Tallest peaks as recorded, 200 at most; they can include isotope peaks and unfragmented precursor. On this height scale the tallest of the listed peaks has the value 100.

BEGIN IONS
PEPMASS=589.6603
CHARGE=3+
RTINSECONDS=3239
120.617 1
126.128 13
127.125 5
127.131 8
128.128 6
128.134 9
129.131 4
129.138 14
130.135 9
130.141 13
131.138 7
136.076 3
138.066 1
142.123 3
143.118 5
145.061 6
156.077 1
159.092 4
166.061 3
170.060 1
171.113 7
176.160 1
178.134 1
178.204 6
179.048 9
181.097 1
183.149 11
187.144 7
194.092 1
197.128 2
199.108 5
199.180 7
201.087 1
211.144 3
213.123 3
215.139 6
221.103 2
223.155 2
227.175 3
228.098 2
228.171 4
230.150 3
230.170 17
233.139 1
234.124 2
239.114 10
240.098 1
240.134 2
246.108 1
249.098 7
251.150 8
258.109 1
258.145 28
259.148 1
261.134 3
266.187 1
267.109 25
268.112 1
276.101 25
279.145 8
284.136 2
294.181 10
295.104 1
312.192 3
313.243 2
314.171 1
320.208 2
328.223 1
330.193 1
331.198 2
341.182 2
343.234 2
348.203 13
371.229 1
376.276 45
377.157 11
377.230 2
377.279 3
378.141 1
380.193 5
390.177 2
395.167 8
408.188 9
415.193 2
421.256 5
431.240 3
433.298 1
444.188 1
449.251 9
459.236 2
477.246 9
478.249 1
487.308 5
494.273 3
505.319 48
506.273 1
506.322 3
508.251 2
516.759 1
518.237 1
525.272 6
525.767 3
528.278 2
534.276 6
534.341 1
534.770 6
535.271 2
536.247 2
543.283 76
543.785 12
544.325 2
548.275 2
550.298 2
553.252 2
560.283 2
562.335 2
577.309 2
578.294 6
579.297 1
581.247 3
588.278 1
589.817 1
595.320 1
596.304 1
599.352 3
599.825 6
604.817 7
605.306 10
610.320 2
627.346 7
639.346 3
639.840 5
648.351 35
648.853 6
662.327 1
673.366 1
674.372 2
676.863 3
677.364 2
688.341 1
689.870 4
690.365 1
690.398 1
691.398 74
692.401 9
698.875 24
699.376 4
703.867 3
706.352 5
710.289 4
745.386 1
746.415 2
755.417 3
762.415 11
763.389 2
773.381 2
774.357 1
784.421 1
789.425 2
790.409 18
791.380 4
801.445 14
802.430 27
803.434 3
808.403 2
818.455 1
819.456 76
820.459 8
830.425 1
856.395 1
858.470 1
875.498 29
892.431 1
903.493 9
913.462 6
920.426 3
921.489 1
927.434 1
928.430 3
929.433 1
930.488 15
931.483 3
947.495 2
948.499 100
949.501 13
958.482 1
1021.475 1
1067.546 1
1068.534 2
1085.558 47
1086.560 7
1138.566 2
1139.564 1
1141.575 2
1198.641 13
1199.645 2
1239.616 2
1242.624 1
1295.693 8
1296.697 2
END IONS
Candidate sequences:
- SGIITPIHEQWEK(tmt)	99%
PTMs: a TMT 6/10/11-plex tag on K13
Molecular formula: C78[13C]4H128N19[15N]O23
Explained intensity: 61%
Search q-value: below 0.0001
Protein match: Proteasome inhibitor PI31 subunit (Psmf1, Q8BHL8)
Protein positions: 136-148
Species: Mus musculus
Order taken from the database: S1-G2, H8-Q10
Fragment assignments: 126.128 reporter ion; 127.125 reporter ion; 127.131 reporter ion; 128.128 reporter ion; 128.134 reporter ion; 129.131 reporter ion; 129.138 reporter ion; 130.135 reporter ion; 130.141 reporter ion; 131.138 reporter ion; 143.118 internal GI-CO; 145.061 b2; 159.092 immonium W; 171.113 internal GI; 181.097 internal TP-H2O; 183.149 internal PI-CO; 187.144 internal IT-CO; 197.128 internal IT-H2O; 199.108 internal TP; 199.180 internal II-CO; 211.144 internal PI; 215.139 internal IT; 223.155 internal IH-CO; 227.175 internal II; 230.150 a3; 230.170 tag ion; 239.114 internal HE-CO; 240.098 internal EQ-H2O; 240.134 b3-H2O; 249.098 internal HE-H2O; 251.150 internal IH; 258.109 internal EQ; 258.145 b3; 259.148 b3 iso1; 267.109 internal HE; 268.112 internal HE iso1; 294.181 internal ITP-H2O; 312.192 internal ITP; 328.223 internal IIT; 343.234 a4; 348.203 internal PIH; 371.229 b4; 376.276 y1; 377.157 internal HEQ-H2O; 377.279 y1 iso1; 380.193 internal IHE; 395.167 internal HEQ; 444.188 internal EQW; 449.251 internal TPIH; 477.246 internal PIHE; 478.249 internal PIHE iso1; 487.308 y2-H2O; 505.319 y2; 506.322 y2 iso1; 508.251 internal IHEQ; 534.276 y6-H2O^2; 534.770 y6-NH3^2; 535.271 y6-NH3^2 iso1; 543.283 y6^2; 543.785 y6^2 iso1; 581.247 internal HEQW; 599.825 y7^2; 605.306 internal PIHEQ; 639.346 y8-H2O^2; 639.840 y8-NH3^2; 648.351 y8^2; 648.853 y8^2 iso1; 674.372 y3-NH3; 689.870 y9-H2O^2; 691.398 y3; 692.401 y3 iso1; 698.875 y9^2; 699.376 y9^2 iso1; 746.415 y10-H2O^2; 755.417 y10^2; 791.380 internal PIHEQW; 801.445 y4-H2O; 802.430 y4-NH3; 803.434 y4-NH3 iso1; 1067.546 y6-H2O; 1068.534 y6-NH3; 1085.558 y6; 1086.560 y6 iso1; 1198.641 y7; 1199.645 y7 iso1; 1295.693 y8; 1296.697 y8 iso1

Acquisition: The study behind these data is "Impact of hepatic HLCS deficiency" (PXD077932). Taxonomy: Mus musculus. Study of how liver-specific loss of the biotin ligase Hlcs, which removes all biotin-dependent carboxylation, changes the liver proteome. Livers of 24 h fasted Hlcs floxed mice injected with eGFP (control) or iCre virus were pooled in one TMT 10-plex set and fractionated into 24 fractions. Experimental condition: run type: fraction series; material: liver; genotype: Hlcs floxed; time: 24 h fasted; tmt mix: eGFP-injected control and iCre-injected Hlcs liver knockout; fraction: 15. For digestion, trypsin was used. Acquisition: HCD on Orbitrap Fusion Lumos.